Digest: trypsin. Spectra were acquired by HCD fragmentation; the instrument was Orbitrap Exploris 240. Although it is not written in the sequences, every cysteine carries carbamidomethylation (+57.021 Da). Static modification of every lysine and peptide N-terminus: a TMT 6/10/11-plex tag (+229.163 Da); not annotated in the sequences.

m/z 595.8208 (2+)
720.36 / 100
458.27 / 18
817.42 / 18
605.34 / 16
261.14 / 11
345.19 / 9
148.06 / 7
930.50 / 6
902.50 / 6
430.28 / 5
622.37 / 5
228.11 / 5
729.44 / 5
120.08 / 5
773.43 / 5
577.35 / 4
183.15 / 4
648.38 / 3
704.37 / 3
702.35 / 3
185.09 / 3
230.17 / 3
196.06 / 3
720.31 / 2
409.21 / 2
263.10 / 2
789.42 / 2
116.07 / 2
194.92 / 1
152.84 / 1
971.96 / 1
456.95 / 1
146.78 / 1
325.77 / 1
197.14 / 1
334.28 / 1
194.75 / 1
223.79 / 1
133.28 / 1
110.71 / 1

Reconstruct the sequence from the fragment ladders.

Converting the precursor at m/z 595.8208 (2+) to neutral mass gives 1189.627 Da.

b series, reading in from the N-terminus, initial value a proton (1.007):
b1 345.19: +344.18 = D with the terminal +229.16
b2 458.27: +113.08 = L/I
b3 605.34: +147.07 = F
b4 720.36: +115.02 = D
b5 817.42: +97.06 = P
b6 930.50: +113.08 = L/I
Delta (MH+ - H2O - last b): 242.12 = tentatively E + L/I, order unknown

Together the steps give DLFDPL<242.12>, with each open stretch written as its mass. Each L may be isoleucine.

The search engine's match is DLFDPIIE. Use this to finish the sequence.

The gap of 242.12 is IE, calculated 242.127.
The peptide's calculated mass is 1189.643 Da.

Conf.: 0.99
Assignments:
120.08 → imm(F)
148.06 → y1
230.17 → intact tag
261.14 → y2
263.10 → int FD
345.19 → b1
430.28 → a2
458.27 → b2
577.35 → a3
605.34 → b3
702.35 → b4-18
720.36 → b4
789.42 → a5
817.42 → b5
902.50 → a6
930.50 → b6